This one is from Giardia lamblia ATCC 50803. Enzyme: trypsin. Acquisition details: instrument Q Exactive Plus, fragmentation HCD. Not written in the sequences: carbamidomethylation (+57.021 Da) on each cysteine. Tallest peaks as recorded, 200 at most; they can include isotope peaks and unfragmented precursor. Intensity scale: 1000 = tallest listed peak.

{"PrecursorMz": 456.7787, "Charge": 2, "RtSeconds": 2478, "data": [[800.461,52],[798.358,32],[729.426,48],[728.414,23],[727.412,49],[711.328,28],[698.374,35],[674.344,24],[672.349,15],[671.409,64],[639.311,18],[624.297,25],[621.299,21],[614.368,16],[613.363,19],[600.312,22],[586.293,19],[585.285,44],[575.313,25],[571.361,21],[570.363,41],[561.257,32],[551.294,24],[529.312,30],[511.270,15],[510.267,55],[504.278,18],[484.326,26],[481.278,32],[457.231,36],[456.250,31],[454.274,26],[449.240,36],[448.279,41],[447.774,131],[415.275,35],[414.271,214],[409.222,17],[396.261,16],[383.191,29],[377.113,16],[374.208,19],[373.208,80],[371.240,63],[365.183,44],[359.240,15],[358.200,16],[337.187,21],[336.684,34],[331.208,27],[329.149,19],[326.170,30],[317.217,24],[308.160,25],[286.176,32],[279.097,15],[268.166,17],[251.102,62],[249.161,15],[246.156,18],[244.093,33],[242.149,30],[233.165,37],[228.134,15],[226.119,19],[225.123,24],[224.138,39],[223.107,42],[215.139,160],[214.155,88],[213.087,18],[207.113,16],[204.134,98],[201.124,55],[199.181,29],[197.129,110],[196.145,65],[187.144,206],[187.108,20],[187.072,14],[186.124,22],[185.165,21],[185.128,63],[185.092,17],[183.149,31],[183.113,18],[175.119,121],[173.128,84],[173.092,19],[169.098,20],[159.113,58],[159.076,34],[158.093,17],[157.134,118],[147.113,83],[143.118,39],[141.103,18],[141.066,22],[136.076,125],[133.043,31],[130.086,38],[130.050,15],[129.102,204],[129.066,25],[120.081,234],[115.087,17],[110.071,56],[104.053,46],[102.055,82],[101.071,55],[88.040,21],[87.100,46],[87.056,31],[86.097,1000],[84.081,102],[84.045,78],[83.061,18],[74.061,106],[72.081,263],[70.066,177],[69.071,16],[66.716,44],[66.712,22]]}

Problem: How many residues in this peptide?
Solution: It has 9 residues.

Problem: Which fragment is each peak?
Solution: 70.066 (immonium P), 72.081 (immonium V), 74.061 (immonium T), 84.045 (immonium Q-NH3), 84.081 (immonium K-NH3), 86.097 (immonium L/I), 87.100 (immonium L/I iso1), 101.071 (a1), 129.102 (y1-H2O), 130.086 (y1-NH3), 147.113 (y1), 186.124 (y2-H2O), 187.108 (y2-NH3), 204.134 (y2), 214.155 (a2), 224.138 (b2-H2O), 225.123 (b2-NH3), 242.149 (b2), 268.166 (int PLG), 317.217 (y3), 326.170 (b3-NH3), 383.191 (b4-NH3), 396.261 (y4-H2O), 414.271 (y4), 415.275 (y4 iso1), 447.774 (precursor-H2O^2), 448.279 (precursor-H2O^2 iso1), 481.278 (b5-H2O), 570.363 (y6), 571.361 (y6 iso1), 671.409 (y7)

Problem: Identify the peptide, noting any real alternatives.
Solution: {"QLTGVPLGK": "very strong"}

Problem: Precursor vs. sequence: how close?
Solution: Taking 456.7793 as the calculated m/z, the error equals -1.3 ppm.

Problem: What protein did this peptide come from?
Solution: Protein disulfide isomerase PDI4 (GL50803_00103713, A8B3I4, Giardia intestinalis), residues 333 to 341.